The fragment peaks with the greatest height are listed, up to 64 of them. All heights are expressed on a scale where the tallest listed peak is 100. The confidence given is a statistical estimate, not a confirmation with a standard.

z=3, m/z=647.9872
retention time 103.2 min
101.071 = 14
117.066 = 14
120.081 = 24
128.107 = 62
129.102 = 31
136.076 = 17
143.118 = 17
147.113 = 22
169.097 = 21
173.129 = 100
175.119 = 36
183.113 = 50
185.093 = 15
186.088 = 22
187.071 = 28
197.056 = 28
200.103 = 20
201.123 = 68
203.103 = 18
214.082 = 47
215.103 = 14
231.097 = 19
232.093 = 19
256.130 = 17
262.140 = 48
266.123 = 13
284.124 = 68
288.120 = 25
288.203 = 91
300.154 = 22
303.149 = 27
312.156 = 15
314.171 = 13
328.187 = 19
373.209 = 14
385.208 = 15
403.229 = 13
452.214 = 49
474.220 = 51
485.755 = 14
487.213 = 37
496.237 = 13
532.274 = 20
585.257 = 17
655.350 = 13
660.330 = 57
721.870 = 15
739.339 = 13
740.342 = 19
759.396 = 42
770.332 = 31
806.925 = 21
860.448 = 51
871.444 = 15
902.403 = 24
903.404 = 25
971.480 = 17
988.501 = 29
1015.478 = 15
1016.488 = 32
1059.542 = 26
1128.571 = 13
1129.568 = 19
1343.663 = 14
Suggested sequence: (+57.02)-SSSPAPADIAQTVQEDLR
Confidence: favoured
Next best: n/a
Matched peaks:
immonium Q	101.071
a1	117.066
y1	175.119
b2-H2O	214.082
b2	232.093
internal SPA	256.130
internal PAD	284.124
y2	288.203
internal ADI	300.154
y3	403.229
internal PAPAD	452.214
y8-H2O++	485.755
b5	487.213
y4	532.274
y5	660.330
y6	759.396
b8	770.332
y7	860.448
y8-NH3	971.480
y8	988.501
y9	1059.542

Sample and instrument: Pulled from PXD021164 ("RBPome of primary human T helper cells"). The sample was taken from Homo sapiens. Sample conditions: material: CD4+ T helper cells (TH0 culture); treatment: UV crosslinking; extract: oligo-dT RNA interactome capture eluate, RNase treated. Enzyme: trypsin. Acquisition: HCD on Q Exactive HF.